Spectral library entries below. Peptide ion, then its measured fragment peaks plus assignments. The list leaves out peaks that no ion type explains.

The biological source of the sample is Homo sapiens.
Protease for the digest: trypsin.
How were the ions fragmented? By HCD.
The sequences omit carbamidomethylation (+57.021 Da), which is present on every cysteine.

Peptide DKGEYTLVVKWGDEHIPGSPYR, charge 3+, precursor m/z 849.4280
136.076 10 Y immonium
175.119 9 y1
226.119 13 b2-H2O
244.129 8 b2
430.192 8 b4
676.342 100 y6
771.378 6 y13++
771.877 6 y13++ isotope
789.427 11 y7
811.089 6 y21+++
811.418 10 y21+++ isotope
879.427 10 b15++
906.455 6 b8
926.981 7 y16++
927.486 9 y16++ isotope
935.972 18 b16++
936.478 23 b16++ isotope
977.517 9 y17++
1059.049 10 y18++
1152.076 15 y20++
1227.578 7 y11
1413.656 9 y12
Probability: 0.99

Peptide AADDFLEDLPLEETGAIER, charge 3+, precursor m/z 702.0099
102.055 24 E immonium
115.087 20 a2
120.081 34 F immonium
143.082 21 b2
175.119 31 y1
183.149 47 int. LP-CO
211.144 40 int. LP
243.134 14 int. LE
245.076 11 int. ED
258.108 9 b3
259.092 11 int. EE
263.103 9 int. DF
304.161 19 y2
340.187 30 int. PLE
358.161 20 int. LED
373.135 15 b4
378.129 15 int. DDF
417.246 28 y3
469.229 18 int. PLEE
488.282 22 y4
492.210 11 a5
520.203 19 b5
545.304 100 y5
548.786 16 y10-H2O++
557.790 39 y10++
633.286 16 b6
646.352 79 y6
757.382 15 y7-H2O
762.323 9 b7
775.393 70 y7
877.357 31 b8
886.424 20 y8-H2O
904.437 84 y8
990.439 25 b9
1017.520 26 y9
1096.563 15 y10-H2O
1114.573 49 y10
Probability: 0.99

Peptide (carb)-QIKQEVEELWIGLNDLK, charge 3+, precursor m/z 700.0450
102.055 11 E immonium
129.102 6 y1-H2O
147.113 8 y1
159.092 94 W immonium
172.072 14 b1
259.092 10 int. EE
260.197 14 y2
272.176 12 int. LW-CO
285.156 8 b2
300.172 8 int. LW
375.225 4 y3
400.183 10 int. GLND
471.257 4 y4-H2O
485.272 8 int. KQEV
489.265 10 y4
514.255 11 b8++
602.350 10 y5
642.344 4 y6-NH3
659.373 100 y6
663.838 5 b10++
670.353 10 b5
752.391 4 b6-NH3
769.422 9 b6
772.457 56 y7
898.464 12 b7
958.536 39 y8
1027.505 23 b8
1071.617 5 y9
1140.592 16 b9
Probability: 0.99